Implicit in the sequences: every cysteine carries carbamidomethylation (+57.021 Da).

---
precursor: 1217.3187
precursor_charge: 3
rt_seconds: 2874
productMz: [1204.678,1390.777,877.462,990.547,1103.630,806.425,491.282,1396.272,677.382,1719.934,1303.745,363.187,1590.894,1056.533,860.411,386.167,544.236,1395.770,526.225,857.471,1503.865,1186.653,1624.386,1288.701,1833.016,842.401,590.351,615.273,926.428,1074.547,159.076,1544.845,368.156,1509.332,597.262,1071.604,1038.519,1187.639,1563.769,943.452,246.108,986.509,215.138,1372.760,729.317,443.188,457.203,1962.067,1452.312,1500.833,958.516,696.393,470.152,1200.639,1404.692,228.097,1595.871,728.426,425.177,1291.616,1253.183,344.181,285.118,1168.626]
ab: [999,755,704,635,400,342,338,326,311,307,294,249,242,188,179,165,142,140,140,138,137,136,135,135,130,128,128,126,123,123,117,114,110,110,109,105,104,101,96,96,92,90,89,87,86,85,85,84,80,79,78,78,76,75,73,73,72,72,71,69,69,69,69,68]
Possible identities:
1. SASGTGTANLTIANSKLTEIESLSVTLLAESVKSEK [secure]
PTMs: none
Theoretical neutral mass: 3648.9309 Da
Mass error: +0.9 ppm
Bonds covered: 24 of 35
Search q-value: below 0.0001
Protein: Lipid/polyisoprenoid-binding YceI-like domain-containing protein (Fjoh_1780, A5FJ04)
Annotation: 159.076 -> b2, 215.138 -> int LT, 228.097 -> b3-H2O, 246.108 -> b3, 285.118 -> b4-H2O, 344.181 -> int LTE, 363.187 -> y3, 386.167 -> b5-H2O, 443.188 -> b6-H2O, 491.282 -> y4, 544.236 -> b7-H2O, 590.351 -> y5, 615.273 -> b8-H2O, 677.382 -> y6, 729.317 -> b9-H2O, 806.425 -> y7, 842.401 -> b10-H2O, 860.411 -> b10, 877.462 -> y8, 943.452 -> b11-H2O, 990.547 -> y9, 1056.533 -> b12-H2O, 1074.547 -> b12, 1103.630 -> y10, 1204.678 -> y11, 1253.183 -> y23(2+), 1288.701 -> y24(2+), 1303.745 -> y12, 1372.760 -> y13-H2O, 1390.777 -> y13, 1395.770 -> y26(2+), 1396.272 -> y26(2+) isotope, 1452.312 -> y27(2+), 1500.833 -> y28-NH3(2+), 1503.865 -> y14, 1509.332 -> y28(2+), 1544.845 -> y29(2+), 1590.894 -> y15, 1719.934 -> y16, 1833.016 -> y17, 1962.067 -> y18

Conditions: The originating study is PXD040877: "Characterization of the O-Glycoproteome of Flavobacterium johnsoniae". Derived from Flavobacterium johnsoniae UW101. Sample details: strain: UW101; extract: SDS-PAGE gel bands, trypsin digest. Cleaved with trypsin. The instrument was Orbitrap Fusion Lumos.